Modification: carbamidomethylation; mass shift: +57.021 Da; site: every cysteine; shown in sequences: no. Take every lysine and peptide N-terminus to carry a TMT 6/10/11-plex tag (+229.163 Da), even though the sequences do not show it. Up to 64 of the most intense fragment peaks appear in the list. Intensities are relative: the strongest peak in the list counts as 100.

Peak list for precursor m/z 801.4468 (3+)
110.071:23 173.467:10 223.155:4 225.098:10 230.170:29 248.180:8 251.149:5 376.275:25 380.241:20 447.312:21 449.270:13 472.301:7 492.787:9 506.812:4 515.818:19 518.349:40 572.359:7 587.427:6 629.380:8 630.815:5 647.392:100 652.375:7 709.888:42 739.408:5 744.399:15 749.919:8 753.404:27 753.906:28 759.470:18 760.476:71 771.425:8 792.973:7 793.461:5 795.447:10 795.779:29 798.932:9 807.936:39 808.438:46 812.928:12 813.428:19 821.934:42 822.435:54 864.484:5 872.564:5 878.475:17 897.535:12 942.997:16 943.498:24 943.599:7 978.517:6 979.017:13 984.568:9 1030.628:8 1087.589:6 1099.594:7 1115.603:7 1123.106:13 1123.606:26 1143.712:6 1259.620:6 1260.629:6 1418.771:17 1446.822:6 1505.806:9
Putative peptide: KGDIASICDSHIEAAK (very high, 99%)
Formula: C95[13C]12H179N24[15N]3O32S
From protein: Protein transport protein SEC31 (CTHT_0002660, G0RZE3)
Protein positions: 425-440
Organism: Chaetomium thermophilum
Residues the ladder does not order: G2-D3
Marked peaks: {"110.071": "Imm-H", "223.155": "int HI-CO", "225.098": "int SH", "230.170": "cleaved tag", "251.149": "int HI", "376.275": "y1", "380.241": "b3++", "447.312": "y2", "449.270": "y6++", "472.301": "b5++", "492.787": "y7++", "506.812": "b6-H2O++", "515.818": "b6++", "518.349": "y3", "572.359": "b7++", "587.427": "b1", "629.380": "y4-H2O", "647.392": "y4", "652.375": "b8++", "709.888": "b9++", "744.399": "b10-H2O++", "753.404": "b10++", "753.906": "b10++ isotope", "759.470": "b3", "760.476": "y5", "795.447": "precursor-H2O+++", "795.779": "precursor-NH3+++", "812.928": "b11-H2O++", "813.428": "b11-H2O++ isotope", "821.934": "b11++", "822.435": "y13++", "872.564": "b4", "878.475": "b12++", "897.535": "y6", "942.997": "b13++", "943.498": "b13++ isotope", "943.599": "b5", "978.517": "b14++", "979.017": "b14++ isotope", "984.568": "y7", "1030.628": "b6", "1099.594": "y8", "1143.712": "b7", "1259.620": "y9", "1260.629": "y9 isotope", "1418.771": "b9", "1505.806": "b10"}

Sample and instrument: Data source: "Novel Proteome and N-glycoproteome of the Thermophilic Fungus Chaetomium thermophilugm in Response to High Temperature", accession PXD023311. Sample source (organism): Thermochaetoides thermophila. Recorded for this sample: strain: CGMCC 3.17990; material: mycelium; medium: CCM medium; time: 3 days growth; temperature: 30, 50 and 55 °C mixed in one TMT set; fraction: 1. Digestion: trypsin. Precursors were fragmented using HCD; instrument: Q Exactive Plus.